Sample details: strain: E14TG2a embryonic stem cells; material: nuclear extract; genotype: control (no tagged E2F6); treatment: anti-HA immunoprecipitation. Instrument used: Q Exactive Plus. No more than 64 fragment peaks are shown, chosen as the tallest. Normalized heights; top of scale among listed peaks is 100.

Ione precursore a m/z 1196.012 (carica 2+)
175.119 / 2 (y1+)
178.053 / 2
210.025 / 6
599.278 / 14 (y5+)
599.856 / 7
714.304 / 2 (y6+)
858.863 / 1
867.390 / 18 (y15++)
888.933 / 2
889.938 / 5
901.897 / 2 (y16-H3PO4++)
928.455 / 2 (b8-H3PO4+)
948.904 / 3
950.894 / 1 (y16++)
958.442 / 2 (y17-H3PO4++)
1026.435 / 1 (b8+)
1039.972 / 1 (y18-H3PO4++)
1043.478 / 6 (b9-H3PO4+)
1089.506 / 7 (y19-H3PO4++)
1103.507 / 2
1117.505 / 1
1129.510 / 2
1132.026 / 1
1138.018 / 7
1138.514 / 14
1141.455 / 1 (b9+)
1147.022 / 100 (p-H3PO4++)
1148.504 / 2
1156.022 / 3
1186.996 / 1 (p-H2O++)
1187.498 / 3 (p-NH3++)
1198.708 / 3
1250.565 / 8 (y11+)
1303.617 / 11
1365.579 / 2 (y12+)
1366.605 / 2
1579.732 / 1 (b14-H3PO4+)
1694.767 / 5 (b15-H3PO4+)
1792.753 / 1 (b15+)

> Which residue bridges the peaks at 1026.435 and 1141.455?
Taking the difference yields 115.020, in agreement with aspartate (D), residue mass 115.027.

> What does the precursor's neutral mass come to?
Computed: 2390.009 Da. Method: (m/z − 1.00728) × 2.

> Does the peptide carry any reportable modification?
Yes, the peptide bears phosphorylation on S5.

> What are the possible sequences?
DVYLS(ph)PRDDGYSTKDSYSSR (99%)

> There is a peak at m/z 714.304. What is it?
m/z 714.304, ion y6+, the last 6 residues (DSYSSR), charge 1+.